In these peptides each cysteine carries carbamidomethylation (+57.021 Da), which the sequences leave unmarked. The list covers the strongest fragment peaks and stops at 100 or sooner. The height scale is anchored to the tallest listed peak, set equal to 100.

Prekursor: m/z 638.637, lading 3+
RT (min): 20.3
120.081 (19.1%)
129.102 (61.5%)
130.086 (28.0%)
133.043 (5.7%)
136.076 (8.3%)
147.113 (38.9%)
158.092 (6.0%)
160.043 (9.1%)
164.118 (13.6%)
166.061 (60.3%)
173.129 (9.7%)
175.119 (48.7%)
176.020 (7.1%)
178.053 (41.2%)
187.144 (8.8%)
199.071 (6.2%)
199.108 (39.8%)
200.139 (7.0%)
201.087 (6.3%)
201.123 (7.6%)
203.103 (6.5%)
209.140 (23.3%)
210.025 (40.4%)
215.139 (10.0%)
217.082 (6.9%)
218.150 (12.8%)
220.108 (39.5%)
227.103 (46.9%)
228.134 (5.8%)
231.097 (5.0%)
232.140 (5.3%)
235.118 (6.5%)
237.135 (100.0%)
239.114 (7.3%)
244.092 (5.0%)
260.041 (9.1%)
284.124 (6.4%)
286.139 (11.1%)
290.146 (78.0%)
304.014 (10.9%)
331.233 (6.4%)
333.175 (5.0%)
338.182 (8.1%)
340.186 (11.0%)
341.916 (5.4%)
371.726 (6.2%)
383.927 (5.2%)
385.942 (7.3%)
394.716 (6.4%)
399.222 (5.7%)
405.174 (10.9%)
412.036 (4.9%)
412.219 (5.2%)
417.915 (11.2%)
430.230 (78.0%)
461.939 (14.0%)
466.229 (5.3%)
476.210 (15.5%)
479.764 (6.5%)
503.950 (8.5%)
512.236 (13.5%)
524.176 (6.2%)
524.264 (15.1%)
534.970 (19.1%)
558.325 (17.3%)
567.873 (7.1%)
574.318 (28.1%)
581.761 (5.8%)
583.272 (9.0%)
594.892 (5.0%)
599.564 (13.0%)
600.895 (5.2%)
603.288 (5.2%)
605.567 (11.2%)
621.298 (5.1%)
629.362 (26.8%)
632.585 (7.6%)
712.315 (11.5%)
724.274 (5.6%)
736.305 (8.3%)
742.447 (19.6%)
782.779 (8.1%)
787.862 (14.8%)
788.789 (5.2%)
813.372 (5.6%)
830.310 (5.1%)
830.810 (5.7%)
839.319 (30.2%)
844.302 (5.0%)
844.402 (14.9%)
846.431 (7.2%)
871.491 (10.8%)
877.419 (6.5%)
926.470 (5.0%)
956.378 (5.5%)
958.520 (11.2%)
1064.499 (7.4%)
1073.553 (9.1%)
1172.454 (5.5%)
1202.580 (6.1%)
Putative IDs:
- PELGDAEEDSELAKPGEK 0.99
Modified residues: none; Cleavages seen: 14 of 17; Protein's organism: Homo sapiens; Peptide ends: one end was not made by the enzyme
Fragment ions:
147.113  y1 +K
333.175  y3 +GE
430.230  y4 +P
558.325  y5 +K
629.362  y6 +A
742.447  y7 +L
371.726  y7²⁺
871.491  y8 +E
958.520  y9 +S
479.764  y9²⁺
1073.553  y10 +D
1202.580  y11 +E
787.862  y15²⁺
844.402  y16²⁺ +L
227.103  b2 +PE
340.186  b3 +L
512.236  b5 +GD
583.272  b6 +A
712.315  b7 +E
956.378  b9 +ED
1172.454  b11 +SE
129.102  y1-H2O
130.086  y1-NH3
412.219  y4-H2O
199.108  a2
244.092  internal-GDA
284.124  internal-PGE
286.139  internal-LGD

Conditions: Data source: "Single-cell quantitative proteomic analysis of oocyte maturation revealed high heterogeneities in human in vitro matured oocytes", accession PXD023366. Sample: Homo sapiens. The sample: material: oocyte (single cell); time: germinal vesicle stage; treatment: none (immature). Proteins were subjected to digestion with trypsin. Fragmentation by HCD; spectra measured on Q Exactive HF.